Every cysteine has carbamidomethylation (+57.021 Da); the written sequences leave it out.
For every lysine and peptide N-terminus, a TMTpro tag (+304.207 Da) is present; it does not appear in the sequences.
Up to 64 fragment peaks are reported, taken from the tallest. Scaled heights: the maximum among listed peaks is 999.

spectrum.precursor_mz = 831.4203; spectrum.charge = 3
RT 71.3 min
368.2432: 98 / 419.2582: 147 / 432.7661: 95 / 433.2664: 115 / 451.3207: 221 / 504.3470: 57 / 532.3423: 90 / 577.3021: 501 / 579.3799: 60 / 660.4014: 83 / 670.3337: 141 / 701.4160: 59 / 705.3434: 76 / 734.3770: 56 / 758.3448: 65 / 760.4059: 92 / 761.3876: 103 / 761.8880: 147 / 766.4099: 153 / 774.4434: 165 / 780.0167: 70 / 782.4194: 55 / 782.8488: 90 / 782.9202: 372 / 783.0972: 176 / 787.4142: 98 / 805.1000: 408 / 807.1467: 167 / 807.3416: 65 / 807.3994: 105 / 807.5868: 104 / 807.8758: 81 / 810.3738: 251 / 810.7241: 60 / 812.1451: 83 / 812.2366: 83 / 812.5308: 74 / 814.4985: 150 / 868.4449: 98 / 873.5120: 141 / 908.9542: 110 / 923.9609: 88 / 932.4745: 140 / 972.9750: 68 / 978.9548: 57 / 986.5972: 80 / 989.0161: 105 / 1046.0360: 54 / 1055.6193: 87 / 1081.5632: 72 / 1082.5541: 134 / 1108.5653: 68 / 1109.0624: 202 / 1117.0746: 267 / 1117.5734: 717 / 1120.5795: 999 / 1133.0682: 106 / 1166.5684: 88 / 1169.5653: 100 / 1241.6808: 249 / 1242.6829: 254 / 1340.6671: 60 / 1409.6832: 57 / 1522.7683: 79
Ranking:
1. NIQNVLS(ph)ADCEERQK (confidence 99%)
PTMs: phosphorylation on S7 | Molecular formula: C88[13C]14H173N26[15N]4O37PS | Theoretical neutral mass: 2491.2387 Da | Share of listed intensity explained: 31% | From protein: protein-serine/threonine phosphatase (PF3D7_1355700, Q8IDE5) | Location: 1080-1094 | Species: Plasmodium falciparum | Neutral mass: 2491.239 Da | Residues whose order the peaks leave open: A8-D9, C10-E11
Assigned peaks:
368.2432: 98 = y3++ / 419.2582: 147 = b1 / 432.7661: 95 = y4++ / 433.2664: 115 = ? / 451.3207: 221 = y1 / 504.3470: 57 = a2 / 532.3423: 90 = b2 / 577.3021: 501 = y6++ / 579.3799: 60 = y2 / 660.4014: 83 = b3 / 670.3337: 141 = y8++ / 701.4160: 59 = ? / 705.3434: 76 = ? / 734.3770: 56 = ? / 758.3448: 65 = ? / 760.4059: 92 = ? / 761.3876: 103 = y10-H3PO4++ / 761.8880: 147 = y10-H3PO4++ iso1 / 766.4099: 153 = ? / 774.4434: 165 = b4 / 780.0167: 70 = ? / 782.4194: 55 = ? / 782.8488: 90 = ? / 782.9202: 372 = ? / 783.0972: 176 = ? / 787.4142: 98 = ? / 805.1000: 408 = ? / 807.1467: 167 = ? / 807.3416: 65 = ? / 807.3994: 105 = ? / 807.5868: 104 = ? / 807.8758: 81 = ? / 810.3738: 251 = y10++ / 810.7241: 60 = ? / 812.1451: 83 = ? / 812.2366: 83 = ? / 812.5308: 74 = ? / 814.4985: 150 = ? / 868.4449: 98 = ? / 873.5120: 141 = b5 / 908.9542: 110 = ? / 923.9609: 88 = ? / 932.4745: 140 = ? / 972.9750: 68 = ? / 978.9548: 57 = ? / 986.5972: 80 = b6 / 989.0161: 105 = ? / 1046.0360: 54 = ? / 1055.6193: 87 = b7-H3PO4 / 1081.5632: 72 = ? / 1082.5541: 134 = ? / 1108.5653: 68 = ? / 1109.0624: 202 = ? / 1117.0746: 267 = ? / 1117.5734: 717 = ? / 1120.5795: 999 = ? / 1133.0682: 106 = ? / 1166.5684: 88 = ? / 1169.5653: 100 = ? / 1241.6808: 249 = b9-H3PO4 / 1242.6829: 254 = b9-H3PO4 iso1 / 1340.6671: 60 = ? / 1409.6832: 57 = ? / 1522.7683: 79 = ?

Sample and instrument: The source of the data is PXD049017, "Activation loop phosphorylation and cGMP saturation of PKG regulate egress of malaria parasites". Species sampled: Plasmodium falciparum 3D7. The study examines how stimulation loop phosphorylation (T695) and cGMP binding regulate the Plasmodium falciparum cGMP-dependent protein kinase PKG during egress. Schizonts from a PKG-GFP control line and rapamycin-treated T695A and T695E mutant lines were synchronised with compound 2, released for 15 minutes, and profiled by TMTpro 18-plex phosphoproteomics. All conditions are mixed in each run. Saponin-lysed schizonts, urea extraction, LysC/trypsin digestion, TMTpro 18-plex labelling, SMOAC (TiO2 and Fe-NTA) phosphopeptide enrichment, high-pH reversed-phase fractionation; nanoLC on 50 cm EASY-Spray column, Orbitrap DDA with HCD MS2 and SPS MS3. Experimental condition: strain: 3D7; material: schizonts; treatment: compound 2 for 2 h then washout for 15 min; extract: phosphopeptides (SMOAC TiO2 and Fe-NTA), high pH reversed-phase fraction; tmt mix: PKG-GFP control, pkg T695A and pkg T695E lines (rapamycin treated), 3 biological x 2 technical replicates; fraction: 4. The enzyme used for digestion was trypsin. Spectra were recorded on Orbitrap Eclipse using CID fragmentation.